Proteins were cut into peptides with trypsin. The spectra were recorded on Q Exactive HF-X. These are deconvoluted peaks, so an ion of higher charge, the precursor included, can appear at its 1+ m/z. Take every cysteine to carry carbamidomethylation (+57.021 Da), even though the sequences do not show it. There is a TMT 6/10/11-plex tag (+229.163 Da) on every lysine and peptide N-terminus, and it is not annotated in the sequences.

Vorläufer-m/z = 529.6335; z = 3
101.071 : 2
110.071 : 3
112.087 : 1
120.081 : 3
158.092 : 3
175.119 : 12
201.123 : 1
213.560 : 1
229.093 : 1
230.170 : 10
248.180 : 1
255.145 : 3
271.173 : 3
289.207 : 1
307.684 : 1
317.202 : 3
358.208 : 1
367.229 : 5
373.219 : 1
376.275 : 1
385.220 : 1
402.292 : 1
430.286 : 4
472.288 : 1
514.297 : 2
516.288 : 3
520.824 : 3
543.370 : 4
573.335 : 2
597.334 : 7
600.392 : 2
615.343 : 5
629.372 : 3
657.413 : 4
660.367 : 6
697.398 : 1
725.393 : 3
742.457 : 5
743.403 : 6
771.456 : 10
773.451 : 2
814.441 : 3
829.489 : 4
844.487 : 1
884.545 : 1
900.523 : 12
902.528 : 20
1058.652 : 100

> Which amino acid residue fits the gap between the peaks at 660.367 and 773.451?
Delta = 113.084; match: leucine or isoleucine (L/I) (residue mass 113.084).

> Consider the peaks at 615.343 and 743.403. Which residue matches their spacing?
With a residue mass of 128.059, glutamine (Q) matches the gap of 128.060.

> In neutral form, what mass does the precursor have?
The expression (m/z − 1.00728) × 3 evaluates to 1585.879 Da.

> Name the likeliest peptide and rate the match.
- HFTQALSTVTPR 0.99

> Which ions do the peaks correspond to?
y1 175.12
whole tag 230.17
b3-H2O 597.33
y6 660.37
b4 743.40
b1 367.23
b3 615.34
b4-H2O 725.39
immonium F 120.08
y2-NH3 255.15
b5 814.44
y1-NH3 158.09
immonium H 110.07
b2 514.30
y5 573.34
immonium Q 101.07
y7 773.45
y4 472.29
y8 844.49
immonium R-NH3 112.09
y3 373.22